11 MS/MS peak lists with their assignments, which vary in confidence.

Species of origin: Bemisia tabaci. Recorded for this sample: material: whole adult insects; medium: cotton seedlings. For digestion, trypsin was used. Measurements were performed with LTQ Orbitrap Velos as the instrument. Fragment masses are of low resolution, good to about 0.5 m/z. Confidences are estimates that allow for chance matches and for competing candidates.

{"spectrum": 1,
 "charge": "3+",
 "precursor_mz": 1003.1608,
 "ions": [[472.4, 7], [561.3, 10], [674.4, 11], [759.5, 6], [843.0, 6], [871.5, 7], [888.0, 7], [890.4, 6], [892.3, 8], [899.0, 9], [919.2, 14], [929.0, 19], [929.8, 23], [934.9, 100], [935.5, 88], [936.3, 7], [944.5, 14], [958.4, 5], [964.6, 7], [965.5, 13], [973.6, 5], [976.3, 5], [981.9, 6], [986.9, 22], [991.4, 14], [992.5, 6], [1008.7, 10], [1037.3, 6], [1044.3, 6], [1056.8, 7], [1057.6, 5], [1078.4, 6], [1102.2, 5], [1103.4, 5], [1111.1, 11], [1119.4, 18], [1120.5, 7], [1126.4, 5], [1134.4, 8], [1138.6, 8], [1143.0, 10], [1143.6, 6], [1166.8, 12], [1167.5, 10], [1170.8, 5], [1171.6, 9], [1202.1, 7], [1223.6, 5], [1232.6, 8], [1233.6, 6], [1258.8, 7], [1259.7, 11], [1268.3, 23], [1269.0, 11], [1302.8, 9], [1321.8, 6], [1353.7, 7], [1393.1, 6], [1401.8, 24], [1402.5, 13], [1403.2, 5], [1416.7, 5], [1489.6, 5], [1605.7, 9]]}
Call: GYFFLEYASPTIAQN[Deamidated]AVSIYNNAPLDK, favoured, 70%; or GYFFLEYASPTIAQ[Deamidated]NAVSIYNNAPLDK, outside chance, 15%; or anything else, outside chance, 15%
Ion assignments, taking the likeliest candidate:
y4	472.4
b16 2+	888.0
a7	892.3
y8	934.9
y18 2+	965.5
b8-H2O	973.6
b8	991.4
b8 isotope	992.5
b9	1078.4
b20 2+	1119.4
y21 2+	1126.4
b23-H2O 2+	1259.7
b23 2+	1269.0

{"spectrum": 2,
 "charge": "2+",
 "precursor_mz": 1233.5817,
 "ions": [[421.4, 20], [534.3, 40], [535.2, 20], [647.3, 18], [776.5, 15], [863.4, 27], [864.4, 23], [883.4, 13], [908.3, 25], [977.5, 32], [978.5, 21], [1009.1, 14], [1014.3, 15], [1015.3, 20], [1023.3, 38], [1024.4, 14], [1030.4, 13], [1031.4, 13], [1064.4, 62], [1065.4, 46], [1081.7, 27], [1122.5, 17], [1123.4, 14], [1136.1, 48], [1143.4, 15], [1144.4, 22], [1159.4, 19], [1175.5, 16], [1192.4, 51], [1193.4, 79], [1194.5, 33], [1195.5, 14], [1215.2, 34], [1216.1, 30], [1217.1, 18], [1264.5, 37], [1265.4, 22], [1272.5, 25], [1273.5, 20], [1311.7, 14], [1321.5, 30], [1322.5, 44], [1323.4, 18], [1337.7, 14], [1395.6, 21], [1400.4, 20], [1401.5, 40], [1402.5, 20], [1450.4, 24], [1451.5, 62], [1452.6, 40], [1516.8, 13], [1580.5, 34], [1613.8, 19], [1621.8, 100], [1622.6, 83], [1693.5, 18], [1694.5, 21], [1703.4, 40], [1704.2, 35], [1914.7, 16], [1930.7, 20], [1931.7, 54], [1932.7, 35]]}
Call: ISALEEELEEEQSN[Deamidated]SEILMDR isolated at M+1, uncertain, 55%; or ISALEEELEEEQ[Deamidated]SNSEILMDR isolated at M+1, outside chance, 25%; or ISALEEELEEEQSNSEILMDR isolated at M+2, outside chance, 10%
The 1 Da shift has two readings: isotope or deamidation.
Ion assignments, taking the likeliest candidate:
y4	534.3
y5	647.3
y6	776.5
y7	863.4
b9	1014.3
b10	1143.4
y10-H2O	1175.5
y10	1193.4
y10 isotope	1194.5
b11	1272.5
b11 isotope	1273.5
y11	1322.5
y11 isotope	1323.4
b12	1400.4
y12	1451.5
y12 isotope	1452.6
y13	1580.5
y14	1693.5
y14 isotope	1694.5
b17-NH3	1914.7
b17	1931.7
b17 isotope	1932.7

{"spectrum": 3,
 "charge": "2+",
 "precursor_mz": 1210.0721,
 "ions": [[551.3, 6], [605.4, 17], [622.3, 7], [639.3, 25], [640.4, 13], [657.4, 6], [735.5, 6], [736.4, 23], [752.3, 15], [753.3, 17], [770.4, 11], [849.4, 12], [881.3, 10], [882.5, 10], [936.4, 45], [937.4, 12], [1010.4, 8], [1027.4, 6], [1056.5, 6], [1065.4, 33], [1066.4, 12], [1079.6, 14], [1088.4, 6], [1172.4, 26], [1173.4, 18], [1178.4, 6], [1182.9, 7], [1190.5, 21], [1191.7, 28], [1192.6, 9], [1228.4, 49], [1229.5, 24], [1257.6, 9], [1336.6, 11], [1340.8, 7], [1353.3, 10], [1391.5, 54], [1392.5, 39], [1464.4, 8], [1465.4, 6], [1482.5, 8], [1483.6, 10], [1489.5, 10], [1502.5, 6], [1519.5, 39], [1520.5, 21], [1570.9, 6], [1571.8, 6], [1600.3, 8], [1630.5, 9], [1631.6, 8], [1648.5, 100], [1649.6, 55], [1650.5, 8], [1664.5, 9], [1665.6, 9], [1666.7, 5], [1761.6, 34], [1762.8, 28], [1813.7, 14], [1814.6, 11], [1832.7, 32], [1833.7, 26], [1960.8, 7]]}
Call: ELNTQAIEQYYESLMSELEK isolated at M+1, secure, 99%
Chemical formula: C105H164N24O39S; Share of listed intensity explained: 84%
Ion assignments:
y5	605.4
b6-H2O	639.3
b6-H2O isotope	640.4
b6	657.4
y6	736.4
b7-H2O	752.3
b7-NH3	753.3
b7	770.4
y7	849.4
b8-H2O or y14 2+	881.3
y8	936.4
y8 isotope	937.4
b9-NH3	1010.4
b9	1027.4
y9	1065.4
y9 isotope	1066.4
y18-H2O 2+	1079.6
y18 2+	1088.4
b10-H2O	1172.4
b10	1190.5
y10	1228.4
y10 isotope	1229.5
b11-NH3	1336.6
b11	1353.3
y11	1391.5
y11 isotope	1392.5
b12-H2O	1464.4
b12	1482.5
y12-NH3	1502.5
y12	1519.5
y12 isotope	1520.5
y13-H2O	1630.5
y13-H2O isotope	1631.6
y13	1648.5
y13 isotope	1649.6
b14-H2O	1664.5
y14	1761.6
y14 isotope	1762.8
b15	1813.7
b15 isotope	1814.6
y15	1832.7
y15 isotope	1833.7
y16	1960.8

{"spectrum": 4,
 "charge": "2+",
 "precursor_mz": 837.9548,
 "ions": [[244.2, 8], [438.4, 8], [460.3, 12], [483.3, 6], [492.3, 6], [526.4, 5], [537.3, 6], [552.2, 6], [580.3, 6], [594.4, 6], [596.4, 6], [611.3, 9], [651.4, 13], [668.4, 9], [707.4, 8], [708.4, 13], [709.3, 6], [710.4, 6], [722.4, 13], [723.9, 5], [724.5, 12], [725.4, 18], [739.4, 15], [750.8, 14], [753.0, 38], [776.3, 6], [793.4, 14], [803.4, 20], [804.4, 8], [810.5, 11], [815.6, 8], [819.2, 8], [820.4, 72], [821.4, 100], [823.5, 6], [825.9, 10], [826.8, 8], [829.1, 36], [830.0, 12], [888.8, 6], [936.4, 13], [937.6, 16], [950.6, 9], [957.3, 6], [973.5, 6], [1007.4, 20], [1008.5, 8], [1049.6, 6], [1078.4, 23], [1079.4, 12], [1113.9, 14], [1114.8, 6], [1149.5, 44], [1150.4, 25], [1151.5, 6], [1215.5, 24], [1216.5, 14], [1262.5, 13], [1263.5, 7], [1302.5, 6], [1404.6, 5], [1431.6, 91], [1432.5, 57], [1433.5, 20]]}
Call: GINQLAAAVLLESEPK and a sodium ion in place of a proton (+21.982 Da), position not fixed by the fragments, probable, 90%
Ion assignments:
y2	244.2
b6-NH3	580.3
y5	611.3
b7-NH3	651.4
b7	668.4
b8	739.4
y14 2+	753.0
precursor-H2O 2+	829.1
y8	936.4
y9	1007.4
y9 isotope	1008.5
y10	1078.4
y10 isotope	1079.4
y11	1149.5
y11 isotope	1150.4
b12	1215.5
b12 isotope	1216.5
y12	1262.5
y12 isotope	1263.5
b13	1302.5
b14	1431.6
b14 isotope	1432.5

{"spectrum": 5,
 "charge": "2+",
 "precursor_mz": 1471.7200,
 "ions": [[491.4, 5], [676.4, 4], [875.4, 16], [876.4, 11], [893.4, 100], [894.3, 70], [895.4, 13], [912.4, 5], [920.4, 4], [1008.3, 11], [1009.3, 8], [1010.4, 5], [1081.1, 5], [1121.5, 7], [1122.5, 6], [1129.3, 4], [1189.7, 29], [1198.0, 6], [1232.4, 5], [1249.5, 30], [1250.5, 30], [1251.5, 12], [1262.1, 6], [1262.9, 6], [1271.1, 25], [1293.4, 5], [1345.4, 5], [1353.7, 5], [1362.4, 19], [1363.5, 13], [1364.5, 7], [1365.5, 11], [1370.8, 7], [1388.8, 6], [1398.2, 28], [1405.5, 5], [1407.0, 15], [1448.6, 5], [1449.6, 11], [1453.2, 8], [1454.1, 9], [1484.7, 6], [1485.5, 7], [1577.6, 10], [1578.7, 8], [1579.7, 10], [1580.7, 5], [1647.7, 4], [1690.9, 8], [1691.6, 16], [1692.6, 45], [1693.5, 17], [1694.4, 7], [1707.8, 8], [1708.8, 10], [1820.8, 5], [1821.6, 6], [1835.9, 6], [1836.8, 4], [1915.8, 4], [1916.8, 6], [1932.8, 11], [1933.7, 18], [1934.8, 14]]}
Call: LSAEYPEEWKEITDKLDPTGEQ[Deamidated]YAK isolated at M+1, favoured, 65%; or LSAEYPEEWKEITDKLDPTGEQYAK isolated at M+2, outside chance, 20%
The 1 Da shift has two readings: isotope or deamidation.
Ion assignments, taking the likeliest candidate:
y9	1009.3
y9 isotope	1010.4
y20 2+	1189.7
y11-H2O	1232.4
y11	1250.5
y11 isotope	1251.5
y21-H2O 2+	1262.1
y21 2+	1271.1
b11-NH3	1345.4
b11	1362.4
b11 isotope	1363.5
y12	1365.5
b24 2+	1398.2
y24-H2O 2+	1405.5
y13-H2O	1448.6
y13-NH3	1449.6
y14	1579.7
y14 isotope	1580.7
b14	1691.6
y15	1708.8
b16-NH3	1915.8
b16-NH3 isotope	1916.8
b16	1932.8

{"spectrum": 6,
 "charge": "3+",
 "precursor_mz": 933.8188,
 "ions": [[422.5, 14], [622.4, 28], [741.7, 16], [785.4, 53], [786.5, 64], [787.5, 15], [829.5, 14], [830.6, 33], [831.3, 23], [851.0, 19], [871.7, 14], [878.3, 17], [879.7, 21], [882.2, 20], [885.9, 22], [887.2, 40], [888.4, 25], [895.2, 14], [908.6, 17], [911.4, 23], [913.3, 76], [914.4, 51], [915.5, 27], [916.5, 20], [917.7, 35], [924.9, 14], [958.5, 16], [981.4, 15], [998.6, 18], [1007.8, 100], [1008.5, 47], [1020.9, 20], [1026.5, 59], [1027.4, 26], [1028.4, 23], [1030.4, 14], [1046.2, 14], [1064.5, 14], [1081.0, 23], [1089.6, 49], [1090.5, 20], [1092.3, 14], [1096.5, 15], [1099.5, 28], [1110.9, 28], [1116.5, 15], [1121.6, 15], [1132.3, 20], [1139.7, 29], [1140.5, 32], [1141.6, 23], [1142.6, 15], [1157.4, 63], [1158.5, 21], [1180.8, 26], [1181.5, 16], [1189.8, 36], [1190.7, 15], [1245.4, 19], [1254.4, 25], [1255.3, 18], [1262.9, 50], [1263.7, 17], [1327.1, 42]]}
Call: Q[Deamidated]FNIKPDYPQEVEALLQYTVFGAK, outside chance, 30%; or QFNIKPDYPQEVEALLQYTVFGAK isolated at M+1, outside chance, 25%; or QFN[Deamidated]IKPDYPQEVEALLQYTVFGAK, outside chance, 20%; or QFNIKPDYPQ[Deamidated]EVEALLQYTVFGAK, outside chance, 10%; or anything else, outside chance, 15%
Ion assignments, taking the likeliest candidate:
y6	622.4
y7	785.4
b13-H2O 2+	786.5
b15 2+	887.2
y8	913.3
y8 isotope	914.4
b17 2+	1007.8
y9	1026.5
y9 isotope	1027.4
b18 2+	1089.6
y10-H2O	1121.6
y10	1139.7
b19 2+	1140.5
b20 2+	1189.8
b23 2+	1327.1

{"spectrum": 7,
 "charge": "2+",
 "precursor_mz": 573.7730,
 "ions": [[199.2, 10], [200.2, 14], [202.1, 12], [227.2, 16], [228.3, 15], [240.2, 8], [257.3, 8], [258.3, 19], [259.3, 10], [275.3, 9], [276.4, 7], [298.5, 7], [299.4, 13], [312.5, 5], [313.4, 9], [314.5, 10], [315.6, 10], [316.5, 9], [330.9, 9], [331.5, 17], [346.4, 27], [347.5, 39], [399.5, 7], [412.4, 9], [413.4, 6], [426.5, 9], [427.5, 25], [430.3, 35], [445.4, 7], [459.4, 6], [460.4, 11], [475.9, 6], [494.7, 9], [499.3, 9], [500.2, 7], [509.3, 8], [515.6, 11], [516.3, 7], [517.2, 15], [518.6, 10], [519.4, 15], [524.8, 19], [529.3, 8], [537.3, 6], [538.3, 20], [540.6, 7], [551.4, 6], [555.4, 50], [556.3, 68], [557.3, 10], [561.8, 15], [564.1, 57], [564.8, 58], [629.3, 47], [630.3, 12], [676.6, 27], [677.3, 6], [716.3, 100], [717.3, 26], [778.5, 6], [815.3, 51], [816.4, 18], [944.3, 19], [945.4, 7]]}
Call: NSEVSPGSSGPK isolated at M+1, favoured, 70%; or anything else, outside chance, 30%
Ion assignments:
b2	202.1
y2-NH3	227.2
b4	430.3
b5-H2O	499.3
y11 2+	516.3
b5	517.2
precursor-H2O 2+	564.1
y7	629.3
y7 isotope	630.3
y8	716.3
y8 isotope	717.3
y9	815.3
y9 isotope	816.4
y10	944.3
y10 isotope	945.4

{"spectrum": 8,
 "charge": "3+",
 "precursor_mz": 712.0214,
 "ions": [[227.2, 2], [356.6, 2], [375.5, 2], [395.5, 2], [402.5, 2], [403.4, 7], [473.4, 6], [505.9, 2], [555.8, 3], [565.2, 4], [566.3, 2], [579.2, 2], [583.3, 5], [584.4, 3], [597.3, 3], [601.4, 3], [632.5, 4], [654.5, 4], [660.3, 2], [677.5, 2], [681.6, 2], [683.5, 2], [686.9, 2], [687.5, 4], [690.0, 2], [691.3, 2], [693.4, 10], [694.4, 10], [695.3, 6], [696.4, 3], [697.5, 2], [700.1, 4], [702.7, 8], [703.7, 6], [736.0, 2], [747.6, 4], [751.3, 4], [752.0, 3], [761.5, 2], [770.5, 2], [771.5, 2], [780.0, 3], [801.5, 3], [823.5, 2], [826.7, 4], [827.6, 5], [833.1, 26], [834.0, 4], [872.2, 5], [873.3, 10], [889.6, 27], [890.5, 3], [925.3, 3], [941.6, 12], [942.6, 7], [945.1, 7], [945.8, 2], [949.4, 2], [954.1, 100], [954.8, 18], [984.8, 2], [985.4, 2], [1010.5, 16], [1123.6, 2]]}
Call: LLEIYEEDIEDWYFKK isolated at M+1, secure, 99%
Chemical formula: C102H145N19O31; Share of listed intensity explained: 44%
Ion assignments:
b2	227.2
b5	632.5
y10 2+	686.9
b6	761.5
y5	771.5
y12 2+	833.1
y13 2+	889.6
y14 2+	954.1
y15 2+	1010.5

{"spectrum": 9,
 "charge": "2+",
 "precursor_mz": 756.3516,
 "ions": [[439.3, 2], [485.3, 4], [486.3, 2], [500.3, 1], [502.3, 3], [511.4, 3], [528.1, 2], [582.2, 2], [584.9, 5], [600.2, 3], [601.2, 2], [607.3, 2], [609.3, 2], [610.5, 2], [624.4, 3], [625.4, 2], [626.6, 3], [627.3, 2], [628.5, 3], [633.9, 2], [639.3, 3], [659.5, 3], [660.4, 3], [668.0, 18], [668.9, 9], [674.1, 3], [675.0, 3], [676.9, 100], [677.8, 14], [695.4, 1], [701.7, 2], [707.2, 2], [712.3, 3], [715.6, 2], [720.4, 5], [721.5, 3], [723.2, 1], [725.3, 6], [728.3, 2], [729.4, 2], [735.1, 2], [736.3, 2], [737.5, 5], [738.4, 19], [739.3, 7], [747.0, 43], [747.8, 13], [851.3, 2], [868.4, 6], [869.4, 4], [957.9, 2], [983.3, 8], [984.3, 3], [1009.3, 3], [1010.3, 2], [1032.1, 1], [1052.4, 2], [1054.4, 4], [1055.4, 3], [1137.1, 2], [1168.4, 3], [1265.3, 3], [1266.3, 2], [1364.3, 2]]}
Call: ASPSNADDNHQQVK isolated at M+1, secure, 99%
Chemical formula: C60H95N21O25; Share of listed intensity explained: 60%
Ion assignments:
y4-NH3	485.3
y4	502.3
b6-NH3	511.4
y10 2+	584.9
y11 2+	628.5
y5	639.3
y12-H2O 2+	668.0
y12 2+	676.9
y13 2+	720.4
precursor-H2O 2+	747.0
y7-NH3	851.3
y7	868.4
y7 isotope	869.4
y8	983.3
y8 isotope	984.3
b10	1009.3
b10 isotope	1010.3
y9	1054.4
y9 isotope	1055.4
y10	1168.4

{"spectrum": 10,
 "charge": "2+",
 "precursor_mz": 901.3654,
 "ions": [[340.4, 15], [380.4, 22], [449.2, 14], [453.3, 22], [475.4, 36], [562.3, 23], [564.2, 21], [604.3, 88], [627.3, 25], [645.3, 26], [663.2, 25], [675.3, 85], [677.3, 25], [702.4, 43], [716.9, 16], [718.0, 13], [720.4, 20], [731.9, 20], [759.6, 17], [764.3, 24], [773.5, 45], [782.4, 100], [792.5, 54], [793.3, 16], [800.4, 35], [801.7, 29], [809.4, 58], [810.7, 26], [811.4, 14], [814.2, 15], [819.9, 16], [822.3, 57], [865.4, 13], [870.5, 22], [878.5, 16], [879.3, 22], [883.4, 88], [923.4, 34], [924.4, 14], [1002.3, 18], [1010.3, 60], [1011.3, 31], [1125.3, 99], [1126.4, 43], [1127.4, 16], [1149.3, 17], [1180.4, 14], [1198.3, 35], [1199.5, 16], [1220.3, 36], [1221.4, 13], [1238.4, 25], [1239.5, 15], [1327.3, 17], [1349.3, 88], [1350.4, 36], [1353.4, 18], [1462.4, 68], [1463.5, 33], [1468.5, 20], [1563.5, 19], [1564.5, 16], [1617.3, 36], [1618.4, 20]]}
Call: AIC[Methylthio]DDLDSTFAELTGY, carrying a sodium ion in place of a proton (+21.982 Da) at an undetermined site, probable, 90%
Ion assignments:
b4	449.2
b5	564.2
y5	604.3
y6	675.3
b6	677.3
a7	764.3
y7	822.3
b8	879.3
y8	923.4
y8 isotope	924.4
y9	1010.3
y9 isotope	1011.3
y10	1125.3
y10 isotope	1126.4
b11-H2O	1180.4
b11	1198.3
b11 isotope	1199.5
y11	1238.4
y11 isotope	1239.5
b12	1349.3
b12 isotope	1350.4
y12	1353.4
b13	1462.4
b13 isotope	1463.5
y13	1468.5
b14	1563.5
b14 isotope	1564.5
y14	1617.3
y14 isotope	1618.4

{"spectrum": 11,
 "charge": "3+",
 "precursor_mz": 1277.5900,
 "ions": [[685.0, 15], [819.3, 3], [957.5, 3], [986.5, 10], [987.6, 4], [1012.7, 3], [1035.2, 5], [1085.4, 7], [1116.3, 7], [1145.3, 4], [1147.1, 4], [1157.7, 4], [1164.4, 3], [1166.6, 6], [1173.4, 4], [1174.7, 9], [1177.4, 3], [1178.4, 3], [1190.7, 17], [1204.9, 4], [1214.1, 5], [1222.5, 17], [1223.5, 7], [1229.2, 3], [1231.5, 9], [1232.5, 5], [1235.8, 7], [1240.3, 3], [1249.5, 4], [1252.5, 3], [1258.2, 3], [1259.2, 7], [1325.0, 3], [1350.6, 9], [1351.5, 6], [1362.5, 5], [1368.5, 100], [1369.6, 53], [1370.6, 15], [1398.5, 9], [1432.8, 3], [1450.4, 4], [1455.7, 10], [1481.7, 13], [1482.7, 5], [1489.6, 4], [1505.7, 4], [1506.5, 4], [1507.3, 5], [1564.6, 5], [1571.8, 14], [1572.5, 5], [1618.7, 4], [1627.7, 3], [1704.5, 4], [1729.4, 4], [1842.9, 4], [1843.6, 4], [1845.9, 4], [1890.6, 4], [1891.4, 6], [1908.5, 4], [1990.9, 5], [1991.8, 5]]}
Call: EASGDVEMTDENGDSKENPDEVIPWVNVASFALHK isolated at M+1, probable, 90%
Chemical formula: C164H249N43O61S; Share of listed intensity explained: 65%
Ion assignments:
y12 2+	685.0
b8	819.3
y9	986.5
y9 isotope	987.6
b10	1035.2
y10	1085.4
y20 2+	1147.1
b11	1164.4
b22 2+	1174.7
y21 2+	1190.7
b23-H2O 2+ or b34-H2O 3+	1222.5
b23 2+	1231.5
y12-H2O	1350.6
y12-H2O isotope	1351.5
y12	1368.5
y12 isotope	1369.6
y25 2+	1398.5
b14	1450.4
y26 2+	1455.7
y13	1481.7
y13 isotope	1482.7
b29 2+	1564.6
y28 2+	1571.8
b18-H2O	1890.6
b18	1908.5